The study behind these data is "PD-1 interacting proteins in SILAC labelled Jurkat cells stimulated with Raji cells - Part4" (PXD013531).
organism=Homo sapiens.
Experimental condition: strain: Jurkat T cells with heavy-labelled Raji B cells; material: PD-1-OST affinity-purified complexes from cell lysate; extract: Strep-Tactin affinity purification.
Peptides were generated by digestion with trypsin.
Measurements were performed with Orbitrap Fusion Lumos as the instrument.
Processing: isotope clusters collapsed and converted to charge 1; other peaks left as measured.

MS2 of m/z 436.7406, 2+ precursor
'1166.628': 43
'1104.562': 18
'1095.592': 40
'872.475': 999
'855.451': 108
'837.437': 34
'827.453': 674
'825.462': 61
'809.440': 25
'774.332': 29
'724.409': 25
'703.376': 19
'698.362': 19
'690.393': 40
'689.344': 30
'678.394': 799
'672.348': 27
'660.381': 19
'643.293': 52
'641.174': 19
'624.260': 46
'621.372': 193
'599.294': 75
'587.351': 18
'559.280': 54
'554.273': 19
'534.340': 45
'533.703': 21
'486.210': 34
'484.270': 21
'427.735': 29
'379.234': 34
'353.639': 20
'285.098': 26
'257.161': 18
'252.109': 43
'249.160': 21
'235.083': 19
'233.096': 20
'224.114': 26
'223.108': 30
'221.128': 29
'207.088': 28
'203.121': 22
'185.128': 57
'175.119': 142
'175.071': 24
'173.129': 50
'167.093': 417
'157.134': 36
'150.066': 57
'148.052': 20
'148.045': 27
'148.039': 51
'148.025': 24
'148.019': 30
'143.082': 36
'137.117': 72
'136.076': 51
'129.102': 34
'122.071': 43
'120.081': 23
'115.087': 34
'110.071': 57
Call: H(cam)GSFLVR
Certainty: 0.85
Competing matches: (cam)-HGSFLVR [0.05]
Modifications: carbamidomethylation on H1
Calculated monoisotopic mass: 871.4664 Da
Mass error: +0.2 ppm
Source protein: Tyrosine-protein phosphatase non-receptor type 11 (PTPN11, Q06124)
Protein positions: 132-138
Taxon: Homo sapiens
Observed mass: 871.467 Da
Stretches of unproven order: none
Marked peaks (first sequence):
- imm(H), 110.071
- imm(F), 120.081
- a1, 167.093
- y1, 175.119
- a2, 224.114
- b2, 252.109
- y2-NH3, 257.161
- p-H2O 2+, 427.735
- b4, 486.210
- y4, 534.340
- b5, 599.294
- y5, 621.372
- y6-H2O, 660.381
- y6, 678.394
- b6, 698.362
- p, 872.475